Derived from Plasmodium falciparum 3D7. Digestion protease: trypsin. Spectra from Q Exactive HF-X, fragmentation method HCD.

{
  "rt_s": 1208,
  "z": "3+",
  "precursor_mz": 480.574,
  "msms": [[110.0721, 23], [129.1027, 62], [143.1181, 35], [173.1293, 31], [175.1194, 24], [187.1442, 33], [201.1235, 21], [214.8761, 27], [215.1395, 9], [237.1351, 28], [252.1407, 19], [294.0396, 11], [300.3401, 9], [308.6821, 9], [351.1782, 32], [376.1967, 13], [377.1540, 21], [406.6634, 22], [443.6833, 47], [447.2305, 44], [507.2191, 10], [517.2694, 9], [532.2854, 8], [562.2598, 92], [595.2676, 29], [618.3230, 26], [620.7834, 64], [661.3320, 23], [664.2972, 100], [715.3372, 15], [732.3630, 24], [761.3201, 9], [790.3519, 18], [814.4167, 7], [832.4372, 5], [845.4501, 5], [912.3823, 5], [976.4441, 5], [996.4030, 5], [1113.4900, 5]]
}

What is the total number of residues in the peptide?
Number of residues: 12.

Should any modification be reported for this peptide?
Yes, it has oxidation on M5.

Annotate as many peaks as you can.
517.2694,y(4)
618.3230,y(5)
732.3630,y(6)
845.4501,y(7)
237.1351,b(2)
351.1782,b(3)
595.2676,b(5)
129.1027,y(1)-H2O
715.3372,y(6)-NH3
110.0721,immonium H

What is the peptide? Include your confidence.
VHNPM[Oxidation]INTNQQK
Confidence: 99%

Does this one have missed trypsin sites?
No missed sites.

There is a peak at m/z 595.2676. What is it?
The peak at m/z 595.2676 is the ion b(5), which here means the first 5 residues (VHNPM), charge 1+.